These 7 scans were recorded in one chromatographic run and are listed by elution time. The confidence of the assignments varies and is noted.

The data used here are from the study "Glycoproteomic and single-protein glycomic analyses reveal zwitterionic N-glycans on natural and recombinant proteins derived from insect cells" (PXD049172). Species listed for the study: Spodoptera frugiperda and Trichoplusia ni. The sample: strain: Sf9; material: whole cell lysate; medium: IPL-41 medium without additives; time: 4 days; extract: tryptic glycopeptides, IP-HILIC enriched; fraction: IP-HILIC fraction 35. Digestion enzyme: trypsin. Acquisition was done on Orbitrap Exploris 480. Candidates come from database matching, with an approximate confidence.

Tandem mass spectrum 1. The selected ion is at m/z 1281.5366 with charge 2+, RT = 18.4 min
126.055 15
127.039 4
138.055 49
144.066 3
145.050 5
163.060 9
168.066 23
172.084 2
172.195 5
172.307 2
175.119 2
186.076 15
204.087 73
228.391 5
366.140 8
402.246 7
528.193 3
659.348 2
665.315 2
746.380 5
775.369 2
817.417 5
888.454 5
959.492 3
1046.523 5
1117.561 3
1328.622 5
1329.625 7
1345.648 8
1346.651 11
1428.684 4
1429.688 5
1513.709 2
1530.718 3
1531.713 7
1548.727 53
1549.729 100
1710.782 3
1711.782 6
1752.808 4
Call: NN[+1216.4229]ASAAASAADNLR, 0.90
Theoretical neutral mass: 2561.0611 Da
Precursor neutral mass: 2561.059 Da
Residues whose order the peaks leave open: A9-D11, N12-L13
Fragment annotation:
| m/z | ion |
|---|---|
| 138.055 | HexNAc fragment |
| 144.066 | HexNAc fragment |
| 168.066 | HexNAc-2H2O |
| 175.119 | y1 |
| 186.076 | HexNAc-H2O |
| 204.087 | HexNAc |
| 366.140 | HexHexNAc |
| 402.246 | y3 |
| 528.193 | Hex2HexNAc |
| 659.348 | y6 |
| 746.380 | y7 |
| 817.417 | y8 |
| 888.454 | y9 |
| 959.492 | y10 |
| 1046.523 | y11 |
| 1117.561 | y12 |
| 1345.648 | Y0 |
| 1346.651 | Y0 iso1 |
| 1548.727 | Y1 |

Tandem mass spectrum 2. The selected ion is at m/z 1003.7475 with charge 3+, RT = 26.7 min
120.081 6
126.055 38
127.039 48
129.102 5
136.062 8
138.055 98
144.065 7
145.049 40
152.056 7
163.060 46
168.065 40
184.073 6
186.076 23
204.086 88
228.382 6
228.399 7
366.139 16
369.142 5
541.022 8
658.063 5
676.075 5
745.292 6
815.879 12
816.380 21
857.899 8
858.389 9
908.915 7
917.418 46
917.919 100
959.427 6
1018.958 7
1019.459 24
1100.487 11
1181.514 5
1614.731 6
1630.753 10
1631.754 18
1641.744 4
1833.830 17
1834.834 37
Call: TSTASHC[+57.0215]LTYN[+1378.4757]FTK, 0.90
Theoretical neutral mass: 3008.2214 Da
Precursor neutral mass: 3008.221 Da
Residues whose order the peaks leave open: T1-C7, Y10-K14
Fragment annotation:
| m/z | ion |
|---|---|
| 120.081 | Imm-F |
| 129.102 | y1-H2O |
| 138.055 | HexNAc fragment |
| 144.065 | HexNAc fragment |
| 168.065 | HexNAc-2H2O |
| 186.076 | HexNAc-H2O |
| 204.086 | HexNAc |
| 366.139 | HexHexNAc |
| 745.292 | b7 |
| 815.879 | Y0++ |
| 816.380 | Y0++ iso1 |
| 858.389 | b8 |
| 917.418 | Y1++ |
| 959.427 | b9 |
| 1018.958 | Y2++ |
| 1630.753 | Y0 |
| 1631.754 | Y0 iso1 |
| 1833.830 | Y1 |
| 1834.834 | Y1 iso1 |

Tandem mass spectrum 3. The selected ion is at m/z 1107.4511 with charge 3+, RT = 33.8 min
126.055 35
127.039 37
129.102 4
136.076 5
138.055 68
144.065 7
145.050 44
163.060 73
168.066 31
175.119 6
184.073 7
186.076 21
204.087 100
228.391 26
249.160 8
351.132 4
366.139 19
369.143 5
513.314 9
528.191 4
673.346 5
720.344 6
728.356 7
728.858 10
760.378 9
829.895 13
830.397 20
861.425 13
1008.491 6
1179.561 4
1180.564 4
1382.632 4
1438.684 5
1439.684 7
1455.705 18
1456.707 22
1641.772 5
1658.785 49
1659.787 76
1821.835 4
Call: LYGN[+1864.6342]FTSC[+57.0215]PAAVR, 0.90
Theoretical neutral mass: 3319.3318 Da
Precursor neutral mass: 3319.331 Da
Residues whose order the peaks leave open: L1-Y2, G3-N4, P9-V12
Fragment annotation:
| m/z | ion |
|---|---|
| 136.076 | Imm-Y |
| 138.055 | HexNAc fragment |
| 144.065 | HexNAc fragment |
| 168.066 | HexNAc-2H2O |
| 175.119 | y1 |
| 186.076 | HexNAc-H2O |
| 204.087 | HexNAc |
| 249.160 | a2 |
| 366.139 | HexHexNAc |
| 513.314 | y5 |
| 528.191 | Hex2HexNAc |
| 673.346 | y6 |
| 728.356 | Y0++ |
| 728.858 | Y0++ iso1 |
| 760.378 | y7 |
| 829.895 | Y1++ |
| 830.397 | Y1++ iso1 |
| 861.425 | y8 |
| 1008.491 | y9 |
| 1179.561 | y11 |
| 1180.564 | y11 iso1 |
| 1455.705 | Y0 |
| 1456.707 | Y0 iso1 |
| 1658.785 | Y1 |
| 1659.787 | Y1 iso1 |

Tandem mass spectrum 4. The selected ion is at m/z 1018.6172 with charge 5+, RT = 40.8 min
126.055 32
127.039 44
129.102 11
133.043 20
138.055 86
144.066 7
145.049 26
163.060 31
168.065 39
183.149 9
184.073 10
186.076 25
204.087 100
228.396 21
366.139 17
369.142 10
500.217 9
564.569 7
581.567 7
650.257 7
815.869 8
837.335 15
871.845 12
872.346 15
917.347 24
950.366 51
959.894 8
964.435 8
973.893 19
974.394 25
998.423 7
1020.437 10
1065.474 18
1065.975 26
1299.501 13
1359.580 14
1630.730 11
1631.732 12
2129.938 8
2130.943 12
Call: none found
Precursor neutral mass: 5088.050 Da

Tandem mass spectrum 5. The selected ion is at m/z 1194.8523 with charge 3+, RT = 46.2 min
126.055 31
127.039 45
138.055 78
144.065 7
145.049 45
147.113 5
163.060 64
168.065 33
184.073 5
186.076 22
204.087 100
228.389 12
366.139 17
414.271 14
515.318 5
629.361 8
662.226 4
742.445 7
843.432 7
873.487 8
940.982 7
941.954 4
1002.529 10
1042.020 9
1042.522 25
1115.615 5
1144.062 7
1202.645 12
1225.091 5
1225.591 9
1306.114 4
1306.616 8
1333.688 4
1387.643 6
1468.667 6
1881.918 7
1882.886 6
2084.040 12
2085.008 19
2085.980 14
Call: no peptide assigned
Precursor neutral mass: 3581.535 Da

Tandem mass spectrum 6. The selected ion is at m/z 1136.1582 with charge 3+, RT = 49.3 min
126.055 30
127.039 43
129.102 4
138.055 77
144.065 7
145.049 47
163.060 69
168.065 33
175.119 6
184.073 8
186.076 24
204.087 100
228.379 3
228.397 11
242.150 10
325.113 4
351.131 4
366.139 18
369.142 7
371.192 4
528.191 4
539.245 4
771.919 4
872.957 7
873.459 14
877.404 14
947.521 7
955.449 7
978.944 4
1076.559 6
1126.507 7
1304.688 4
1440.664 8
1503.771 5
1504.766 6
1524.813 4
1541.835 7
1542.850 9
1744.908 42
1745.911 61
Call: LQEANLEGALN[+1864.6342]LTR, 0.90
Theoretical neutral mass: 3405.4551 Da
Precursor neutral mass: 3405.453 Da
Residues whose order the peaks leave open: L1-Q2, A4-T13
Fragment annotation:
| m/z | ion |
|---|---|
| 138.055 | HexNAc fragment |
| 144.065 | HexNAc fragment |
| 168.065 | HexNAc-2H2O |
| 175.119 | y1 |
| 186.076 | HexNAc-H2O |
| 204.087 | HexNAc |
| 242.150 | b2 |
| 366.139 | HexHexNAc |
| 371.192 | b3 |
| 528.191 | Hex2HexNAc |
| 539.245 | b5-NH3 |
| 872.957 | Y1++ |
| 873.459 | Y1++ iso1 |
| 1541.835 | Y0 |
| 1542.850 | Y0 iso1 |
| 1744.908 | Y1 |
| 1745.911 | Y1 iso1 |

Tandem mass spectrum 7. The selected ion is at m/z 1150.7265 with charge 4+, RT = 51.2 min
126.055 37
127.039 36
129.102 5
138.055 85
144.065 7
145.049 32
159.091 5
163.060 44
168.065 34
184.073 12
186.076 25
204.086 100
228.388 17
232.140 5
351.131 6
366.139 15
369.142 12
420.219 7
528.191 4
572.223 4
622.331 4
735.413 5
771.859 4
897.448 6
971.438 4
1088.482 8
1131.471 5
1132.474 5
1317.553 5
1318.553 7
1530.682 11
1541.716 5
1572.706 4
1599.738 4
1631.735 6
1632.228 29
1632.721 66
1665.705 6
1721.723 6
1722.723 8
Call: unidentified
Precursor neutral mass: 4598.877 Da